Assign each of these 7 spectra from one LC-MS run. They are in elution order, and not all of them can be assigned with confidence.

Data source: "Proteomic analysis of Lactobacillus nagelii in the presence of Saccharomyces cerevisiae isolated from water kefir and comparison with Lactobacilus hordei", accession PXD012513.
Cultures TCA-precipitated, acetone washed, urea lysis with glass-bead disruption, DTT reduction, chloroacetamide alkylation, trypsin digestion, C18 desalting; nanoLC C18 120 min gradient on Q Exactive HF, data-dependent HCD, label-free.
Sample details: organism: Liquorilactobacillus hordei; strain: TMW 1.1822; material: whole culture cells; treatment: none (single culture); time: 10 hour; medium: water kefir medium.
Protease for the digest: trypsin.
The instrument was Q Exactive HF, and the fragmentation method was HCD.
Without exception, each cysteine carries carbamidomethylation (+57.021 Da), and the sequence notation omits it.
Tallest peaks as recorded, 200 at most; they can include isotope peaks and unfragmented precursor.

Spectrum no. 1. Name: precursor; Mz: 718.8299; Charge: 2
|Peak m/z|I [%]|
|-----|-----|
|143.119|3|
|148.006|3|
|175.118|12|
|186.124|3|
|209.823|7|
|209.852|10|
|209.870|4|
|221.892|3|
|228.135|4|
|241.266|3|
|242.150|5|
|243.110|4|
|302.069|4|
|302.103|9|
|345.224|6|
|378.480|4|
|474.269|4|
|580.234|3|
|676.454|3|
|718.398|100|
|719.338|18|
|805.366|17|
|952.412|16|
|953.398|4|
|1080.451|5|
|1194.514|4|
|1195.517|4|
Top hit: GAINQM[Oxidation]SDEEGLR selected as M+1
Confidence in the match: 99%
PTMs: oxidation on M6 | Calculated monoisotopic mass: 1434.6409 Da | Share of listed intensity explained: 31%
Matched peaks:
175.118 y1
345.224 y3
474.269 y4
805.366 y7
952.412 y8
1080.451 y9
1194.514 y10
242.150 b3
228.135 int. IN
243.110 int. NQ
1195.517 y10 isotope

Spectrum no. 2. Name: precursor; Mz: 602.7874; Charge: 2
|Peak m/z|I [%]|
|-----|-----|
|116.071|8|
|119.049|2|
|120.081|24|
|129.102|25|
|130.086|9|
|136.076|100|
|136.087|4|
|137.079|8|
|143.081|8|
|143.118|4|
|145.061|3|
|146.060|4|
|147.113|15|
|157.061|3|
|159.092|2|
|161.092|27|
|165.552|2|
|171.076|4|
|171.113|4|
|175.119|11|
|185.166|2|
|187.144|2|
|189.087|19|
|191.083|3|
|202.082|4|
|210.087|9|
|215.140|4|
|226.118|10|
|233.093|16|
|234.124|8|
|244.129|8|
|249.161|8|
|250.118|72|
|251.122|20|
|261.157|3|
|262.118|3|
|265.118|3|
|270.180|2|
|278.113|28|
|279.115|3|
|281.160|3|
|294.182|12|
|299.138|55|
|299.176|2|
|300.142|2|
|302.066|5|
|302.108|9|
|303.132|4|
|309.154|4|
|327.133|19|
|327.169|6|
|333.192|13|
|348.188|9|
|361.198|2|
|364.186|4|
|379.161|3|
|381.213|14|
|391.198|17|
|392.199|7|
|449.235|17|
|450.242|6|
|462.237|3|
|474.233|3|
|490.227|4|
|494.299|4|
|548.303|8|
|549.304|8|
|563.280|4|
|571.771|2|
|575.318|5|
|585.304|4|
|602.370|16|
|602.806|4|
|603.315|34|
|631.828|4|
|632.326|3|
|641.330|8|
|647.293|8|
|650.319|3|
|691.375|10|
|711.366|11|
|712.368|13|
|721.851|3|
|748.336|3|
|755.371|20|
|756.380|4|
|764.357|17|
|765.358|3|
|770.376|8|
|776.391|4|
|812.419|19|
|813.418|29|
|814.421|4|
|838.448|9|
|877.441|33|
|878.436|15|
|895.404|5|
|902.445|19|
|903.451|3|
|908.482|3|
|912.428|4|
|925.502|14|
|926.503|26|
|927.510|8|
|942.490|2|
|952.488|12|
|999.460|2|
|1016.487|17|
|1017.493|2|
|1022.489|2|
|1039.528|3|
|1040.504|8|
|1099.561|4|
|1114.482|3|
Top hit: YYLNSTEWK selected as M+1
Confidence in the match: 99%
PTMs: none | Calculated monoisotopic mass: 1202.5608 Da | Share of listed intensity explained: 30% | Source protein: Uncharacterized protein (BSQ49_02525, A0A3Q8C8V1)
Matched peaks:
147.113 y1
333.192 y2
462.237 y3
563.280 y4
650.319 y5
764.357 y6
877.441 y7
1040.504 y8
327.133 b2
129.102 y1-H2O
130.086 y1-NH3
1022.489 y8-H2O
299.138 a2
303.132 int. NST
391.198 int. YLN
136.076 imm. Y
159.092 imm. W
137.079 imm. Y isotope
300.142 a2 isotope
392.199 int. YLN isotope
765.358 y6 isotope

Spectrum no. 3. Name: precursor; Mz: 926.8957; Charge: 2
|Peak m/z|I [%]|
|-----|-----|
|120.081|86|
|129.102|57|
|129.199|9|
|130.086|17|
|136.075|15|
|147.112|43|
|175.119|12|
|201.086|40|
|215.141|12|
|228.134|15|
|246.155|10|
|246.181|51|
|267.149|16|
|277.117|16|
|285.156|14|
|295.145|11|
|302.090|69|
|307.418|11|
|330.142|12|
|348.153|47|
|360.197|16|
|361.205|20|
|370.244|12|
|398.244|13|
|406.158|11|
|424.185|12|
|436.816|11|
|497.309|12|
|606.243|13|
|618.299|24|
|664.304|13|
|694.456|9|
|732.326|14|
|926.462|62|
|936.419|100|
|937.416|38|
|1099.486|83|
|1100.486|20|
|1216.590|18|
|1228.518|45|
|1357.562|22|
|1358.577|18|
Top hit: EAFFEEYGFNEENAR selected as M+1
Confidence in the match: 99%
PTMs: none | Calculated monoisotopic mass: 1850.7748 Da | Share of listed intensity explained: 56% | Source protein: Queuine tRNA-ribosyltransferase (tgt, A0A3Q8CJZ6)
Matched peaks:
175.119 y1
246.155 y2
360.197 y3
732.326 y6
936.419 y8
1099.486 y9
1228.518 y10
1357.562 y11
201.086 b2
348.153 b3
606.243 y10-NH3²⁺
330.142 b3-H2O
267.149 int. FF-CO
277.117 int. FE
295.145 int. FF
406.158 int. FEE
424.185 int. FFE
120.081 imm. F
136.075 imm. Y
937.416 y8 isotope
1100.486 y9 isotope

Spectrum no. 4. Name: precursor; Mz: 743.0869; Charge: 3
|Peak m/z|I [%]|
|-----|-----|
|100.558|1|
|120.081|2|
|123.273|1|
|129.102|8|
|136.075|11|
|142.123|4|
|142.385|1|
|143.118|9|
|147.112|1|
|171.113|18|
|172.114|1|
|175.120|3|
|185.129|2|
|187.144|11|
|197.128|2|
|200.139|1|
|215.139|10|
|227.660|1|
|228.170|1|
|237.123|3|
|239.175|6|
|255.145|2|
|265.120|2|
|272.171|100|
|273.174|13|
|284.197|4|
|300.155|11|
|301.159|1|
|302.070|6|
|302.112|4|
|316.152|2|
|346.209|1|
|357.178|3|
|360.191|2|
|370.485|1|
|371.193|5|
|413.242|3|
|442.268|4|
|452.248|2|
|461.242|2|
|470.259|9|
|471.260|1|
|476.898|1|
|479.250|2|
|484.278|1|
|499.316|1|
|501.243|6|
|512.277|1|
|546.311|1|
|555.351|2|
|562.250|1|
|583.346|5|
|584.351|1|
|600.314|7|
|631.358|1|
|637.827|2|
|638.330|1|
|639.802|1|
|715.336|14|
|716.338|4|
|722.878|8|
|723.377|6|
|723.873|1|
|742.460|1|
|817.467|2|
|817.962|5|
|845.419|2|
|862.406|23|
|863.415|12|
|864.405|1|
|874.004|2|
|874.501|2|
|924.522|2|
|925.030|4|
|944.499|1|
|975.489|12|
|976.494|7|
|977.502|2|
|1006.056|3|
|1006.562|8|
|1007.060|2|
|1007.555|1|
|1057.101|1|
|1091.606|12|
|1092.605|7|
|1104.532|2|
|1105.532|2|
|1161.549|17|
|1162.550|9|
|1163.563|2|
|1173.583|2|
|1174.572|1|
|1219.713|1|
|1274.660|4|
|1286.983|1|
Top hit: ITYTITDVVKPSVTTFIQAK selected as M+2
Confidence in the match: 90%
PTMs: none | Calculated monoisotopic mass: 2224.2355 Da | Share of listed intensity explained: 21% | Source protein: FAD-dependent oxidoreductase (BSQ49_11245, A0A3Q8CZB4)
Matched peaks:
147.112 y1
346.209 y3
1091.606 y10
546.311 y10²⁺
1219.713 y11
817.467 y15²⁺
874.004 y16²⁺
924.522 y17²⁺
1006.056 y18²⁺
215.139 b2
479.250 b4
1006.562 b9
129.102 y1-H2O
200.139 y2-H2O
442.268 y4-NH3
197.128 b2-H2O
360.191 b3-H2O
461.242 b4-H2O
187.144 a2
120.081 imm. F
136.075 imm. Y
817.962 y15²⁺ isotope
874.501 y16²⁺ isotope
925.030 y17²⁺ isotope
1092.605 y10 isotope

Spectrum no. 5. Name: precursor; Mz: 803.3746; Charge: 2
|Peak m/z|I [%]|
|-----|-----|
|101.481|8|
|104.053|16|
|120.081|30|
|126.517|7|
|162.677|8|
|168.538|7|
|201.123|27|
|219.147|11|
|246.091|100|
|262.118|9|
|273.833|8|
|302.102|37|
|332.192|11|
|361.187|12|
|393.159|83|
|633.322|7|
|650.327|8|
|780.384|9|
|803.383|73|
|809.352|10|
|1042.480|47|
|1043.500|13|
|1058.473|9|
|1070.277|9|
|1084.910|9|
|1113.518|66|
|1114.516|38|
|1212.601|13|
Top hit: MNFVAFDFETANAK selected as M+1
Confidence in the match: 99%
PTMs: none | Calculated monoisotopic mass: 1603.7341 Da | Share of listed intensity explained: 68% | Source protein: DNA polymerase III polC-type (BSQ49_08625, A0A3Q8C9X3)
Matched peaks:
332.192 y3
633.322 y6
780.384 y7
1042.480 y9
1113.518 y10
1212.601 y11
246.091 b2
393.159 b3
201.123 y2-NH3
262.118 int. NF
361.187 int. NFV
104.053 imm. M
120.081 imm. F
1114.516 y10 isotope

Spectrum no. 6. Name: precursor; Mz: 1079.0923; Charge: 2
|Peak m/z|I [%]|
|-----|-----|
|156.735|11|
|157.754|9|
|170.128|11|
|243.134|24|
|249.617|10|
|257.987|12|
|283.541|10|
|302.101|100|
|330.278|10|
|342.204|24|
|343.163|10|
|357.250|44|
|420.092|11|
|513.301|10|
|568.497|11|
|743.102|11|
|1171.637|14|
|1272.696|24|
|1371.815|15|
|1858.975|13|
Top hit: ELVVDQTVTTATLEDLAPLK selected as M+1
Confidence in the match: 90%
PTMs: none | Calculated monoisotopic mass: 2155.1624 Da | Share of listed intensity explained: 37% | Source protein: DNA mismatch repair protein MutS (mutS, A0A3Q8CSI7)
Matched peaks:
357.250 y3
1171.637 y11
1272.696 y12
243.134 b2
342.204 b3
343.163 int. VDQ

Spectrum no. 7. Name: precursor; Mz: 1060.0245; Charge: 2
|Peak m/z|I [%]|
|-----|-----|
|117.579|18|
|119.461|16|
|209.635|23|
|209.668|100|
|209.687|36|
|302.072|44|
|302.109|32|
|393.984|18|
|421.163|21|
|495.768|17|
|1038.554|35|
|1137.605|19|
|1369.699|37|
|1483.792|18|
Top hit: GTFDAGSLMTVSTFSNELLK selected as M+1
Confidence in the match: 60%
Matched peaks:
1038.554 y9
1137.605 y10
1369.699 y12
421.163 b4